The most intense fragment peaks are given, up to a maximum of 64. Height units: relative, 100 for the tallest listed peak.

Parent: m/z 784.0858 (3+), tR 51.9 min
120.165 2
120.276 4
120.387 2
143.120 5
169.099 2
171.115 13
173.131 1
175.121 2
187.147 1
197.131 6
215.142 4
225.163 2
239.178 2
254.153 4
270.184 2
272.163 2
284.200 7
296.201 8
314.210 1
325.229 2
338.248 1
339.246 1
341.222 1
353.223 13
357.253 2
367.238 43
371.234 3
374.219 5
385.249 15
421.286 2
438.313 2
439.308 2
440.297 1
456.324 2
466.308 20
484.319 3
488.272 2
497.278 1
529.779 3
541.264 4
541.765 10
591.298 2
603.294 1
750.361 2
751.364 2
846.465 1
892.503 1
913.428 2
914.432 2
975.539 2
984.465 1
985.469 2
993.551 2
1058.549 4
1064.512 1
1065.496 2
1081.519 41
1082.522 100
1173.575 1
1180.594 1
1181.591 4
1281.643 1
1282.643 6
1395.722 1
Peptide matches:
1. LLNHTLAETLADPDSGEIIAEK	probable, 90%
Mods: none
Elemental formula: C102H168N26O37
Error: +12.4 ppm
Matched intensity: 5%
Fragment annotation:
120.165 2 unassigned
120.276 4 unassigned
120.387 2 unassigned
143.120 5 unassigned
169.099 2 unassigned
171.115 13 unassigned
173.131 1 unassigned
175.121 2 unassigned
187.147 1 unassigned
197.131 6 unassigned
215.142 4 unassigned
225.163 2 unassigned
239.178 2 unassigned
254.153 4 unassigned
270.184 2 unassigned
272.163 2 unassigned
284.200 7 unassigned
296.201 8 unassigned
314.210 1 unassigned
325.229 2 unassigned
338.248 1 unassigned
339.246 1 unassigned
341.222 1 b(3)
353.223 13 unassigned
357.253 2 unassigned
367.238 43 unassigned
371.234 3 unassigned
374.219 5 unassigned
385.249 15 unassigned
421.286 2 unassigned
438.313 2 unassigned
439.308 2 unassigned
440.297 1 unassigned
456.324 2 unassigned
466.308 20 unassigned
484.319 3 unassigned
488.272 2 b(9)-H2O++
497.278 1 b(9)++
529.779 3 y(10)++
541.264 4 unassigned
541.765 10 unassigned
591.298 2 unassigned
603.294 1 unassigned
750.361 2 unassigned
751.364 2 unassigned
846.465 1 y(8)
892.503 1 b(8)
913.428 2 unassigned
914.432 2 unassigned
975.539 2 b(9)-H2O
984.465 1 unassigned
985.469 2 unassigned
993.551 2 b(9)
1058.549 4 y(10)
1064.512 1 unassigned
1065.496 2 unassigned
1081.519 41 unassigned
1082.522 100 unassigned
1173.575 1 y(11)
1180.594 1 unassigned
1181.591 4 unassigned
1281.643 1 unassigned
1282.643 6 unassigned
1395.722 1 unassigned

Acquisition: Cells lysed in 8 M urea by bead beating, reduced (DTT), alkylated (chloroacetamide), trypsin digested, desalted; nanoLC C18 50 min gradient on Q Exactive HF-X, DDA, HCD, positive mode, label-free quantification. Experimental condition: material: bacterial cells; medium: meat simulation medium; time: exponential growth phase. Digest: trypsin. Recorded with HCD fragmentation (instrument: Q Exactive HF-X).